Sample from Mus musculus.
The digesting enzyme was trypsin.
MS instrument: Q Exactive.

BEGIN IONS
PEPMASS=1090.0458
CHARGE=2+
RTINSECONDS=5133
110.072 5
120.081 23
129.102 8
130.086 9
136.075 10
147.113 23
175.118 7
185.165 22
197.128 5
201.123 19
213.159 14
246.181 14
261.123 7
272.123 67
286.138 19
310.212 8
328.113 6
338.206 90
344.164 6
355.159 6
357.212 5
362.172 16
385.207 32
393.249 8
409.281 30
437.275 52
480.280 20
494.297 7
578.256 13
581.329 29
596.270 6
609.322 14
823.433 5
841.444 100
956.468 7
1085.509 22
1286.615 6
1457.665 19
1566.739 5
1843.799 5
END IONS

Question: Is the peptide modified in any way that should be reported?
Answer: Yes. Modification(s): cyclisation to pyroglutamate on the N-terminus.

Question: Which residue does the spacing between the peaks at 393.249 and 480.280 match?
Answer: They sit 87.031 apart, and that matches serine (S) (residue mass 87.032).

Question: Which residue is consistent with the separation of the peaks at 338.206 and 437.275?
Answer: The step is 99.069; valine (V) has residue mass 99.068 and matches it.

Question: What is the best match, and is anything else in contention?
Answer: (pyro)-QILVGDIGDTVEDPYTSFVK
Confidence in the match: 0.99
Close rivals: -

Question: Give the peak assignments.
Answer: y1 147.113 | y2 246.181 | y3 393.249 | y4 480.280 | y5 581.329 | y7 841.444 | y8 956.468 | y9 1085.509 | y13 1457.665 | b3 338.206 | b4 437.275 | b5 494.297 | b6 609.322 | y1-H2O 129.102 | y1-NH3 130.086 | y7-H2O 823.433 | a2 197.128 | a3 310.212 | a4 409.281 | internal LV-CO 185.165 | internal TV 201.123 | internal LV 213.159 | internal PY 261.123 | internal VGD 272.123 | internal GDI 286.138 | internal PYT 362.172 | internal LVGD 385.207 | internal PYTSF 596.270 | immonium F 120.081 | immonium Y 136.075

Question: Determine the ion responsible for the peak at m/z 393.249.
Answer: The signal at m/z 393.249 corresponds to y3, namely the last 3 residues (FVK), charge 1+.